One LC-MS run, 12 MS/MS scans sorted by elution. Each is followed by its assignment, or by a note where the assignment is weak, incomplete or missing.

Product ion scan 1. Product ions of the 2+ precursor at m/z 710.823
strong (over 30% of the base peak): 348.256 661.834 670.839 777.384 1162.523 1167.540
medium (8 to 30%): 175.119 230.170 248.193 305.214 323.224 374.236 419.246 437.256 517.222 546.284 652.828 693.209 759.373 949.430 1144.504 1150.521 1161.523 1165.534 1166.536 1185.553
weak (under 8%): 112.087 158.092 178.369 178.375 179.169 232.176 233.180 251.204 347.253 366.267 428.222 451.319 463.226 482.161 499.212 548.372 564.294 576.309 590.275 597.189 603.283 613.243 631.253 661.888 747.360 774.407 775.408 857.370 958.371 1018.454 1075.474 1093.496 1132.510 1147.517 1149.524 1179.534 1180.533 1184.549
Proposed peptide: (tmtpro)-S(ph)GDGGSLGSGSR
Probability correct: 90%
Elemental formula: C46[13C]7H91N16[15N]2O25P; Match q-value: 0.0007; Order taken from the database: G2-D3, G4-S6, G8-S11
Fragment ions:
112.09,imm(R-NH3)
158.09,y1-NH3
175.12,y1
305.21,intact tag
463.23,y5
546.28,b3-H3PO4
576.31,y6
661.83,p-H3PO4++
747.36,b6-H3PO4
759.37,y9-H2O
777.38,y9
949.43,y11

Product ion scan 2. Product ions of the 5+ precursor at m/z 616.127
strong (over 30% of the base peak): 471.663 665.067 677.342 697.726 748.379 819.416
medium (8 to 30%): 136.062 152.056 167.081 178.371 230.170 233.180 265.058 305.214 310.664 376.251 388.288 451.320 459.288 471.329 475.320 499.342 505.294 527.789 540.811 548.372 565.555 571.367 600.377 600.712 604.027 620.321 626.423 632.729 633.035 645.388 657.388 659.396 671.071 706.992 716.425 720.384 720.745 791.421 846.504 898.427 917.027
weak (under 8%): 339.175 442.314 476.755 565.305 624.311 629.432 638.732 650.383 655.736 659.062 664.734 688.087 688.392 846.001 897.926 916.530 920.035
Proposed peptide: (tmtpro)-AEDGAAPS(ph)PSSET(ph)PK(tmtpro)K(tmtpro)K(tmtpro)
Probability correct: 30%
Also possible: (tmtpro)-AEDGAAPS(ph)PS(ph)SETPK(tmtpro)K(tmtpro)K(tmtpro) (20%); (tmtpro)-AEDGAAPS(ph)PSS(ph)ETPK(tmtpro)K(tmtpro)K(tmtpro) (15%); (tmtpro)-AEDGAAPSPSS(ph)ET(ph)PK(tmtpro)K(tmtpro)K(tmtpro) (10%); something else (25%)
Fragment ions under the best match:
265.06,PS(ph) internal
305.21,intact tag
376.25,b1
442.31,y2++
451.32,y1
471.66,y4+++
505.29,b2
604.03,y7+++
620.32,b3
633.04,y8+++
677.34,b4
706.99,y4++
720.38,a5
748.38,b5
791.42,a6
819.42,b6

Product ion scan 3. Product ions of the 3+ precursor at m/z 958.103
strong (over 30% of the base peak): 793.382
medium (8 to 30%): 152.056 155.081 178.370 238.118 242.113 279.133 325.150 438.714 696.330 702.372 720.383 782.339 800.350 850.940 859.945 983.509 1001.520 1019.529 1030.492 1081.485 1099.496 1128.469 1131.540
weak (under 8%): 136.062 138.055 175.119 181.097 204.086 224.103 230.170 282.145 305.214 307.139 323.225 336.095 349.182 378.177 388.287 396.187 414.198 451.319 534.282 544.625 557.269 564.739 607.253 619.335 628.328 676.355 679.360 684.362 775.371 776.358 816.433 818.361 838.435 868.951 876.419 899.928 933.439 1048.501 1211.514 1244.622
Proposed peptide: (tmtpro)-S(ph)GTSTPTTPGSTAITPGT(ph)PPSYSSR
Probability correct: 25%
Also possible: (tmtpro)-SGTST(ph)PTTPGSTAITPGT(ph)PPSYSSR (25%); (tmtpro)-SGTS(ph)TPTTPGSTAITPGT(ph)PPSYSSR (25%); (tmtpro)-SGT(ph)STPTTPGSTAITPGT(ph)PPSYSSR (20%)
Fragment ions under the best match:
155.08,PG internal
175.12,y1
224.10,PGS-H2O internal
242.11,PGS internal
282.15,PPS internal
305.21,intact tag
336.10,PGT(ph) internal
349.18,y3
414.20,PGSTA internal
438.71,y8-H3PO4++
564.74,y10++
619.34,b4-H3PO4
696.33,y6
720.38,b5-H3PO4
775.37,y7-H2O
776.36,y7-NH3
793.38,y7
800.35,b5-H2O
818.36,b5
876.42,y8-H3PO4
933.44,y9-H3PO4
1019.53,b8-H3PO4
1030.49,y10-H3PO4
1099.50,b8-H2O
1128.47,y10
1131.54,y11-H3PO4
1211.51,y11-H2O
1244.62,y12-H3PO4

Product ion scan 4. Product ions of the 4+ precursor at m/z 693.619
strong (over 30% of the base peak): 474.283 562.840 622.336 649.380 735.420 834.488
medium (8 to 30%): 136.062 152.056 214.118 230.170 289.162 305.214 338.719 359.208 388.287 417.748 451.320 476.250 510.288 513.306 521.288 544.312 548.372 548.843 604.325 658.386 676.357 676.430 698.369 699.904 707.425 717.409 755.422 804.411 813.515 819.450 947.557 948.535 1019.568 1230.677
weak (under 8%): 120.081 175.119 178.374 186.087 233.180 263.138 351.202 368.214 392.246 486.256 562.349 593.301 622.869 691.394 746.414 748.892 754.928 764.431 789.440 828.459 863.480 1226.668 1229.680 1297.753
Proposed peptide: (tmtpro)-SETLVNAQQTPLGT(ph)PK(tmtpro)ENR
Probability correct: 99%
Elemental formula: C103[13C]14H198N29[15N]4O41P; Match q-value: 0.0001; Order taken from the database: P11-L12, G13-T14, P15-E17
Fragment ions:
175.12,y1
186.09,NA internal
214.12,VN internal
289.16,y2
305.21,intact tag
392.25,b1
474.28,y5++
521.29,b2
544.31,y7-H3PO4++
562.35,K(tmtpro)E internal
593.30,y7++
604.33,b3-H2O
622.34,b3
649.38,y9-H3PO4++
698.37,y9++
699.90,y10-H3PO4++
707.43,a4
717.41,b4-H2O
735.42,b4
748.89,y10++
804.41,y11-NH3++
834.49,b5
863.48,y13-H3PO4++
947.56,y5
948.54,b6
1019.57,b7
1297.75,y9-H3PO4

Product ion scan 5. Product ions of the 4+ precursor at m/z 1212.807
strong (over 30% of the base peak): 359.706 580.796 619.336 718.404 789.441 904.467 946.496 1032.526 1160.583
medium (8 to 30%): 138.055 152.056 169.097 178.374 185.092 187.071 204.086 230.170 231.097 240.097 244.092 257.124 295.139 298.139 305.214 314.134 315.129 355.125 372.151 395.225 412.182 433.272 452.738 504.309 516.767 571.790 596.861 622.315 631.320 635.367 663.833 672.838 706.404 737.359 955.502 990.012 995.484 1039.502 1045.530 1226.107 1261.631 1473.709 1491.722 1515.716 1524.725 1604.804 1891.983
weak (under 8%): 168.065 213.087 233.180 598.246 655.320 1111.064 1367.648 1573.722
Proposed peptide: (tmtpro)-QADVADQQTTELPAENGETENQS(ph)PASEEEK(tmtpro)EAK(tmtpro)S(ph)D
Probability correct: 60%
Also possible: (tmtpro)-QADVADQQTTELPAENGETENQSPAS(ph)EEEK(tmtpro)EAK(tmtpro)S(ph)D (20%); (tmtpro)-QADVADQQTTELPAENGET(ph)ENQSPASEEEK(tmtpro)EAK(tmtpro)S(ph)D (5%)
Fragment ions under the best match:
169.10,PA internal
187.07,AD internal
213.09,TE-H2O internal
231.10,TE internal
244.09,DQ internal
257.12,QQ internal
298.14,PAE internal
305.21,intact tag
315.13,ADQ internal
372.15,DQQ internal
412.18,PAEN internal
433.27,b1
504.31,b2
598.25,PAENGE internal
619.34,b3
635.37,y3-H3PO4
706.40,y4-H3PO4
718.40,b4
789.44,b5
904.47,b6
955.50,y12-H3PO4++
995.48,y12-H2O++
1032.53,b7
1160.58,b8
1261.63,b9
1473.71,b11-H2O
1491.72,b11
1573.72,y23-H3PO4++
1604.80,b12

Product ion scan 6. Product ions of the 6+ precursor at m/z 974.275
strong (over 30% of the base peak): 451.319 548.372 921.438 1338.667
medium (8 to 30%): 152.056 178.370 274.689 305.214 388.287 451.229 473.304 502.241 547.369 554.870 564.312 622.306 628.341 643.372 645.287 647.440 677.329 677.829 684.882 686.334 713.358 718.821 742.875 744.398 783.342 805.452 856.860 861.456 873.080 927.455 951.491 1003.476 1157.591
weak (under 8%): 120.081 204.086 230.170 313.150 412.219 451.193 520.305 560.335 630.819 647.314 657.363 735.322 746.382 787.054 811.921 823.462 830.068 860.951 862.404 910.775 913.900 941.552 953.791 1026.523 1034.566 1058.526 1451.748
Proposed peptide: (tmtpro)-SQHSS(ph)GNGNDFEM(ox)ITK(tmtpro)EELEQQTDGDC(cam)DEEDDDK(tmtpro)DGEVPK(tmtpro)
Probability correct: 25%
Also possible: (tmtpro)-SQHSSGNGNDFEM(ox)ITK(tmtpro)EELEQQT(ph)DGDC(cam)DEEDDDK(tmtpro)DGEVPK(tmtpro) (15%); (tmtpro)-SQHSSGNGNDFEM(ox)IT(ph)K(tmtpro)EELEQQTDGDC(cam)DEEDDDK(tmtpro)DGEVPK(tmtpro) (15%); something else (45%)
Fragment ions under the best match:
120.08,imm(F)
274.69,y2++
305.21,intact tag
451.32,y1
520.31,b2
548.37,y2
647.44,y3
657.36,b3
744.40,b4

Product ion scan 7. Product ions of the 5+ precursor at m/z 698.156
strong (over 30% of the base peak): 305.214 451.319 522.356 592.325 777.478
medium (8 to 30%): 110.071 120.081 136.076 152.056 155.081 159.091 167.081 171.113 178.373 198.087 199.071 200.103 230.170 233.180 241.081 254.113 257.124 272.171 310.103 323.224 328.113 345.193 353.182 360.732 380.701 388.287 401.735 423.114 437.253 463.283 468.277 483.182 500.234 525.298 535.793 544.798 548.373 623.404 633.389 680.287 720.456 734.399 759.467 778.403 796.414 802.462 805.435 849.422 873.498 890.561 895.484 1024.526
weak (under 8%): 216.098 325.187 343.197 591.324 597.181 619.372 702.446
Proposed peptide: (tmtpro)-SAEPLANT(ph)VLASETEEEGNAQALGPTAK(tmtpro)
Probability correct: 55%
Also possible: (tmtpro)-SAEPLANTVLAS(ph)ETEEEGNAQALGPTAK(tmtpro) (25%); (tmtpro)-SAEPLANTVLASET(ph)EEEGNAQALGPTAK(tmtpro) (10%)
Fragment ions under the best match:
305.21,intact tag
360.73,y4++
451.32,y1
463.28,b2
522.36,y2
592.33,b3
623.40,y3
702.45,y4-H2O
720.46,y4
759.47,y5-H2O
777.48,y5
802.46,b5
873.50,b6
890.56,y6

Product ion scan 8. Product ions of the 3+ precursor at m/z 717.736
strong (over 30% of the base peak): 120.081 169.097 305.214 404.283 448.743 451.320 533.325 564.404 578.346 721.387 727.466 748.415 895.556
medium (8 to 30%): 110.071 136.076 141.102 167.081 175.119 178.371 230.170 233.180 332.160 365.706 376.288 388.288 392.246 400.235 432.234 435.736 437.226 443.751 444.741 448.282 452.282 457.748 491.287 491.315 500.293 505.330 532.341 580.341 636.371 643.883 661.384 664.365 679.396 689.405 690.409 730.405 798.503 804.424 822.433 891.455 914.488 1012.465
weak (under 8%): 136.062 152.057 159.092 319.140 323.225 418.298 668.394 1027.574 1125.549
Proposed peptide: (tmtpro)-SVSTS(ph)PSILPAYLK(tmtpro)
Probability correct: 98%
Elemental formula: C83[13C]14H162N17[15N]4O30P; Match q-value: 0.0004; Order taken from the database: S5-L9
Fragment ions:
136.08,imm(Y)
305.21,intact tag
332.16,PAY internal
392.25,b1
448.28,y5++
451.32,y1
491.32,b2
564.40,y2
578.35,b3
661.38,b4-H2O
679.40,b4
727.47,y3
748.42,b5-H3PO4
798.50,y4
822.43,y12-NH3++
895.56,y5
1012.47,b7-H2O
1125.55,b8-H2O

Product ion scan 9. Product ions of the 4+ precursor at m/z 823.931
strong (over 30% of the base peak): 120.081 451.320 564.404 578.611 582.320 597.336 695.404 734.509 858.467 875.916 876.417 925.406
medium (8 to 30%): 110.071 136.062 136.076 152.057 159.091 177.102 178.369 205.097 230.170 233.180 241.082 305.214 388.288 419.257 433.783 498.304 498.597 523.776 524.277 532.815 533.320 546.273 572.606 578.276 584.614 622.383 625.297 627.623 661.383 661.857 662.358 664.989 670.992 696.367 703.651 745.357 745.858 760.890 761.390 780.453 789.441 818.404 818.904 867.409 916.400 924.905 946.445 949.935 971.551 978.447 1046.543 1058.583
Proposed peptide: (tmtpro)-NYLYLSPSGNTS(ph)PPGSPTQNVGLLK(tmtpro)
Probability correct: 40%
Also possible: (tmtpro)-NYLYLSPSGNTSPPGS(ph)PTQNVGLLK(tmtpro) (30%); (tmtpro)-NYLYLSPS(ph)GNTSPPGSPTQNVGLLK(tmtpro) (10%); something else (20%)
Fragment ions under the best match:
136.08,imm(Y)
305.21,intact tag
419.26,b1
451.32,y1
564.40,y2
582.32,b2
695.40,b3
734.51,y4
858.47,b4
971.55,b5
1058.58,b6

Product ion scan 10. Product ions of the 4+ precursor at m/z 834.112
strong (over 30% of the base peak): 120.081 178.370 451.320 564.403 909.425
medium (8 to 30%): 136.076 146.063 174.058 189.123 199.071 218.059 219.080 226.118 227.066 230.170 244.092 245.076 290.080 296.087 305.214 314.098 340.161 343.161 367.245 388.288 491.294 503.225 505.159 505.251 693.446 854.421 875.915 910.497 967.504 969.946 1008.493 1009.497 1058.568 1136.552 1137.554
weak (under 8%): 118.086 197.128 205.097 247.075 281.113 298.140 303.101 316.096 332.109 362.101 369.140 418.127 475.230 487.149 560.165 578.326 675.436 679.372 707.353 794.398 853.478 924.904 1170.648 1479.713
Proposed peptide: (ac)-MEDSMDMDMS(ph)PLRPQNYLFGC(cam)ELK(tmtpro)
Probability correct: 85%
Also possible: something else (15%)
Elemental formula: C132[13C]7H219N32[15N]2O48PS5; Order taken from the database: M5-Y17, L18-F19
Fragment ions:
120.08,imm(F)
136.08,imm(Y)
146.06,a1
174.06,b1
303.10,b2
305.21,intact tag
314.10,EDS-H2O internal
332.11,EDS internal
340.16,PQN internal
362.10,DMD internal
367.25,PLR internal
418.13,b3
451.32,y1
487.15,b4-H2O
503.23,PQNY internal
505.16,b4
564.40,y2
675.44,y3-H2O
693.45,y3
853.48,y4
910.50,y5
1170.65,y7

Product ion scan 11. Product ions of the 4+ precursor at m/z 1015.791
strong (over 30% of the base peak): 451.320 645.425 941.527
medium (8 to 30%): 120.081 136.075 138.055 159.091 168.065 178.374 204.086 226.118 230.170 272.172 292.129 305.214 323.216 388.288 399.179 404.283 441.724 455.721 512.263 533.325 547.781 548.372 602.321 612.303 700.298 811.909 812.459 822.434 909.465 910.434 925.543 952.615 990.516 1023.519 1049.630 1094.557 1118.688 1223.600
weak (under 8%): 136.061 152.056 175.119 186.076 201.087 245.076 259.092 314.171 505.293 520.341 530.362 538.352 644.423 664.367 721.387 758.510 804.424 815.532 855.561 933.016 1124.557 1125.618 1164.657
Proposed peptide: (tmtpro)-NS(ph)NPIIAELSQAMNSGTVLSK(tmtpro)PS(ph)PPLPPK(tmtpro)
Probability correct: 70%
Also possible: (tmtpro)-NS(ph)NPIIAELSQAMNS(ph)GTVLSK(tmtpro)PSPPLPPK(tmtpro) (10%); something else (20%)
Fragment ions under the best match:
305.21,intact tag
314.17,IAE internal
323.22,y3++
451.32,y1
530.36,y2-H2O
548.37,y2
602.32,b3-H3PO4
645.43,y3
700.30,b3
758.51,y4
812.46,b5-H3PO4
855.56,y5
910.43,b5
925.54,b6-H3PO4
952.62,y6
1023.52,b6
1094.56,b7
1118.69,y8-H3PO4
1125.62,b8-H3PO4
1223.60,b8

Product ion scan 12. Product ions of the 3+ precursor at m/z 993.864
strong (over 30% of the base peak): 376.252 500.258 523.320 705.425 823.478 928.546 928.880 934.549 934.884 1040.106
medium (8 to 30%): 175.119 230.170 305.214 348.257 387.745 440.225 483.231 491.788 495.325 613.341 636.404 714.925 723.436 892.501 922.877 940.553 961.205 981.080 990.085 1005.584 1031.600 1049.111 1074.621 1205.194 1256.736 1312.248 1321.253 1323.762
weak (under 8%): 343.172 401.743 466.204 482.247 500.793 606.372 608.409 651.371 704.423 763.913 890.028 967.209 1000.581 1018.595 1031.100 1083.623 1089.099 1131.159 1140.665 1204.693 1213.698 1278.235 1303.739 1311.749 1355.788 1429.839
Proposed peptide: (tmtpro)-AFLS(ph)PPTLLEGPLRLS(ph)PLLPGGGGR
Probability correct: 95%
Elemental formula: C124[13C]7H218N32[15N]2O40P2; Order taken from the database: P5-E10, G11-S16, P17-L18, P20-G24
Fragment ions:
175.12,y1
305.21,intact tag
348.26,a1
376.25,b1
483.23,y6-NH3
495.33,a2
500.26,y6
523.32,b2
608.41,a3
613.34,y7
636.40,b3
651.37,PPTLLE internal
705.43,b4-H3PO4
714.93,y15-H3PO4++
763.91,y15++
823.48,y9
890.03,b14-H3PO4++
892.50,y10-H3PO4
961.21,p-H3PO4+++
1000.58,b7-H3PO4
1005.58,y11-H3PO4
1040.11,y21-H3PO4++
1089.10,y21++
1355.79,b10-H3PO4

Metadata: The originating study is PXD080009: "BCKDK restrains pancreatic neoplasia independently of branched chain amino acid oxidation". Species: Mus musculus. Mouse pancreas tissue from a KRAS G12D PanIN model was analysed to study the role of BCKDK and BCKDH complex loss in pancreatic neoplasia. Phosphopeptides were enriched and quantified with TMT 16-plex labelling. The sample: material: pancreas tissue; extract: phosphopeptide enrichment (Fe-NTA). Protein digestion was performed with trypsin. Instrument and fragmentation method: Orbitrap Fusion Lumos, HCD.